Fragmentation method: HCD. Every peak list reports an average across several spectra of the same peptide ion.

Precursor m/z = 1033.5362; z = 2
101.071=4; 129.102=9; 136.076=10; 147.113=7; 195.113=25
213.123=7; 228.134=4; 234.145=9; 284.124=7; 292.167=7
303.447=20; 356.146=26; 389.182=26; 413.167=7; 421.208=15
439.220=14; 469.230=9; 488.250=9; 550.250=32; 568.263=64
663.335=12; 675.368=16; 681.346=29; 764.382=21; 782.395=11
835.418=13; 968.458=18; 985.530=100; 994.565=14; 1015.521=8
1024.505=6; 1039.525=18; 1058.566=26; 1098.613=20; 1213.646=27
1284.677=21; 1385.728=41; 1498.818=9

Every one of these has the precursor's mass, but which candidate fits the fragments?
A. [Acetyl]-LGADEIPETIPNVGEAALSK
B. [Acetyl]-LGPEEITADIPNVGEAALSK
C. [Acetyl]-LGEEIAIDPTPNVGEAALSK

Choice B, [Acetyl]-LGPEEITADIPNVGEAALSK. Ion types: b and y; matched: 7 for A, 15 for B and 5 for C.

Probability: 0.99
Peak assignments: y10 at 985.53 | b5 at 568.26 | y14 at 1385.73 | b5-H2O at 550.25 | b6 at 681.35 | y12 at 1213.65 | PEE internal at 356.15 | b2-H2O at 195.11 | b7-H2O at 764.38 | y13 at 1284.68 | y11 at 1098.61 | b9 at 968.46 | y7 at 675.37 | b4-H2O at 421.21 | b4 at 439.22 | b8-H2O at 835.42 | b6-H2O at 663.34 | b7 at 782.40 | PEEI internal at 469.23 | y1-H2O at 129.10 | y15 at 1498.82 | y2 at 234.15 | b3-H2O at 292.17 | GPEE internal at 413.17 | GPE internal at 284.12 | y1 at 147.11 | b2 at 213.12